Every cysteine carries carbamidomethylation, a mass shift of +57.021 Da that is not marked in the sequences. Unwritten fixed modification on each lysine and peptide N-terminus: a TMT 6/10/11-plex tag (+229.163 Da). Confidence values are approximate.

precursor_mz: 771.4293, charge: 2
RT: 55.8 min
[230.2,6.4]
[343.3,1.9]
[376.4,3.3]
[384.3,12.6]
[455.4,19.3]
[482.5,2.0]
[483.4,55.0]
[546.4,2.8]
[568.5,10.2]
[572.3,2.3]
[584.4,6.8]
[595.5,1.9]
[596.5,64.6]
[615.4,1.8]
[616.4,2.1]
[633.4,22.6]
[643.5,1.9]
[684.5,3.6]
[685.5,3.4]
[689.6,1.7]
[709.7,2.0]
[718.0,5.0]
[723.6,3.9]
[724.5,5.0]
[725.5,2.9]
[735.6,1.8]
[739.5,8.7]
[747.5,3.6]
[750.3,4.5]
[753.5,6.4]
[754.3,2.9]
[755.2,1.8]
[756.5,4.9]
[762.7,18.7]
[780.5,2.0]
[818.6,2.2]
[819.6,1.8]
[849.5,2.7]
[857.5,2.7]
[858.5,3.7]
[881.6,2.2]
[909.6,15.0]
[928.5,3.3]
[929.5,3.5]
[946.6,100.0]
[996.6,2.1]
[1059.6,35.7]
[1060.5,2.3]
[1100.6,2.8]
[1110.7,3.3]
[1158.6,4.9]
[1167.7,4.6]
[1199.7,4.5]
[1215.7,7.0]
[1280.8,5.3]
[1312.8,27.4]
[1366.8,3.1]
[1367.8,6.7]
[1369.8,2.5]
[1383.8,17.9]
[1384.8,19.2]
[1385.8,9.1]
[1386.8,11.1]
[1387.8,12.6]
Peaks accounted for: y5 at 546.4, y6 at 633.4, y8 at 849.5, y9 at 946.6, y10 at 1059.6, y11 at 1158.6, y12 at 1215.7, b2 at 384.3, b3 at 483.4, b4 at 596.5, b6 at 780.5, b7 at 909.6, b8 at 996.6, b9 at 1110.7, b10 at 1167.7, b11 at 1280.8, b12 at 1367.8, y6-H2O at 615.4, y6-NH3 at 616.4, y9-H2O at 928.5, y9-NH3 at 929.5, a3 at 455.4, a4 at 568.5, a7 at 881.6, p-H2O^2 at 762.7, y10 iso1 at 1060.5
Suggested sequence: PGVIPSESNGLSR 99%
Modifications: only the fixed ones | Precursor error: +1.8 ppm | Share of listed intensity explained: 66% | Source protein: Ubiquitin carboxyl-terminal hydrolase 1 (USP1, O94782) | Position in protein: 2-14 | Precursor neutral mass: 1540.844 Da | Stretches of unproven order: none

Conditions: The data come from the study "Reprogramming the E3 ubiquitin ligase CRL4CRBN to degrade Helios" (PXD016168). Species sampled: Homo sapiens. Experimental condition: run type: fraction series; strain: Jurkat; material: cells; health: T-cell acute lymphoblastic leukemia cell line; time: 4 hours; tmt channels: vehicle (DMSO) x3, ALV1 1 µM, ALV2 1 µM; fraction: 22. Cleaved with trypsin. Peptides were fragmented with CID and the spectra were recorded on Orbitrap Fusion Lumos. The fragment scans are low resolution (about ±0.5 m/z).